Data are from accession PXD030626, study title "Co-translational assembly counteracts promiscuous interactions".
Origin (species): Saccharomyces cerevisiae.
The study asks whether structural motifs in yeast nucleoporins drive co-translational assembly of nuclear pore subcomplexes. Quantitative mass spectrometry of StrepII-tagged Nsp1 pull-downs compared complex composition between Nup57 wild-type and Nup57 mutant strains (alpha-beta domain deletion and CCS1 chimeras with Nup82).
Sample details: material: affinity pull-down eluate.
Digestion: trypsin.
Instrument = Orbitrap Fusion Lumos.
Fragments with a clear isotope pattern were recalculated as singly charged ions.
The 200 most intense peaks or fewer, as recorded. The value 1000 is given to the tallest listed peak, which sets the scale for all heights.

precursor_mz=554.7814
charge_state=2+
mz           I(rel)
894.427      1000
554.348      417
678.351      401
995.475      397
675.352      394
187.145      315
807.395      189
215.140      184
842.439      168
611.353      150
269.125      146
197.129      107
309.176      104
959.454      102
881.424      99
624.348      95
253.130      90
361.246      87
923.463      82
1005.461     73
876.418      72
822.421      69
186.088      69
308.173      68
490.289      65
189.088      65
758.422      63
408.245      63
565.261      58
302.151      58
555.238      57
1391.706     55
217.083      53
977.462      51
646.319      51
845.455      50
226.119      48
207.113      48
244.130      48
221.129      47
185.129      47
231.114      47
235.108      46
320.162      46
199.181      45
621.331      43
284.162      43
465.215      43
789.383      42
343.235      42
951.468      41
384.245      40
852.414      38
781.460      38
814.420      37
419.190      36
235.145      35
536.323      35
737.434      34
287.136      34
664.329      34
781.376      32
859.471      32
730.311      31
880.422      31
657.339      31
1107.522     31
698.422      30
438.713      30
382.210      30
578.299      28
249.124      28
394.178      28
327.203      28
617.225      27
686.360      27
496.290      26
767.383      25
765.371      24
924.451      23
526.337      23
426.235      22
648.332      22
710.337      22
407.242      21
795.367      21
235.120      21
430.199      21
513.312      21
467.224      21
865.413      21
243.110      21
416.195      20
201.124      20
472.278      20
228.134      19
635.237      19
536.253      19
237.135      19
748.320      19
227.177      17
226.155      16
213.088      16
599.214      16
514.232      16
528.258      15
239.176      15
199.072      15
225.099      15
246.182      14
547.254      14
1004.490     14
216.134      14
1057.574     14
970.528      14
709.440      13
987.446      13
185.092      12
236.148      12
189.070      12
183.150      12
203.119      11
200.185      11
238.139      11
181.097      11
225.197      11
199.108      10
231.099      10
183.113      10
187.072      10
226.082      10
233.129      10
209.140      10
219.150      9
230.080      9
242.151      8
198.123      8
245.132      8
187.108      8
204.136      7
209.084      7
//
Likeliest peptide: LTSEGMETLK
Posterior probability: 99%
PTMs: none
Formula: C46H81N11O18S
Precursor error: +0.1 ppm
Protein's organism: Saccharomyces cerevisiae
Measured neutral mass: 1107.548 Da
Cleavage: one end was not made by the enzyme
Stretches of unproven order: T8-K10
Identified fragments: 187.072 = int. EG; 187.145 = a2; 189.070 = int. GM; 189.088 = int. TS; 197.129 = b2-H2O; 199.072 = int. SE-H2O; 213.088 = int. ET-H2O; 215.140 = b2; 217.083 = int. SE; 231.099 = int. ET; 284.162 = b3-H2O; 343.235 = y3-H2O; 361.246 = y3; 438.713 = y8-H2O++; 472.278 = y4-H2O; 490.289 = y4; 621.331 = y5; 678.351 = y6; 730.311 = b7-H2O; 748.320 = b7; 789.383 = y7-H2O; 807.395 = y7; 876.418 = y8-H2O; 894.427 = y8; 977.462 = y9-H2O; 995.475 = y9